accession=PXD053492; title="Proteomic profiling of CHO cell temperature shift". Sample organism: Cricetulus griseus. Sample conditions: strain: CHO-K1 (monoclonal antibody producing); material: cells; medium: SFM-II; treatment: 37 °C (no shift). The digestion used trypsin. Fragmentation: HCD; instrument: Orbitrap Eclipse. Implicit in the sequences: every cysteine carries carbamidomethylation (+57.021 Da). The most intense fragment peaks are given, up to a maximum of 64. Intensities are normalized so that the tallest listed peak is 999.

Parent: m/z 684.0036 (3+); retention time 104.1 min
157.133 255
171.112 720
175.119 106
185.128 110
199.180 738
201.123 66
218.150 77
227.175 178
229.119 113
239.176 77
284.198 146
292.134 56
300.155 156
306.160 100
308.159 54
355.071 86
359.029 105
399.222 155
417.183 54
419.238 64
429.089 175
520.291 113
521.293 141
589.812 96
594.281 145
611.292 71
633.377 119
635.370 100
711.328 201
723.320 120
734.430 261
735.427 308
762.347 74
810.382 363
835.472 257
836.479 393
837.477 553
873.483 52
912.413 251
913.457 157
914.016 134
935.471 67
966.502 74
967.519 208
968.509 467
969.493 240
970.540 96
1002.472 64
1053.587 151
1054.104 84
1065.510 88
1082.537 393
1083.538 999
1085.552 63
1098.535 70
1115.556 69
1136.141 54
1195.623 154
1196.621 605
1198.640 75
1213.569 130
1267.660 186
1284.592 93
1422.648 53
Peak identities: 218.150 = y2 +AK, 594.281 = y5 +MNM, 723.320 = y6 +E, 935.471 = y8 +VL, 1098.535 = y9 +Y, 1213.569 = y10 +D, 1284.592 = y11 +A, 711.328 = y12 2+ +H, 810.382 = y14 2+ +PT, 912.413 = y16 2+ +GF, 227.175 = b2 +LL, 284.198 = b3 +G, 837.477 = b8, 419.238 = b8 2+, 1115.556 = b10 +DY, 201.123 = y2-NH3, 1196.621 = b11-H2O, 199.180 = a2
ID: LLGFPTHADYVLEMNMAK
Estimated confidence: highly likely, 90%
Calculated monoisotopic mass: 2049.0064 Da
Intensity explained: 33%
Order not fixed by the main ion series: P5-T6, V11-L12, M14-M16, A17-K18
Likely also present: VALDMTTLTIMR (2+), giving 171.112 = b2, 175.119 = y1, 306.160 = y2, 399.222 = b4, 520.291 = y4, 633.377 = y5, 835.472 = y7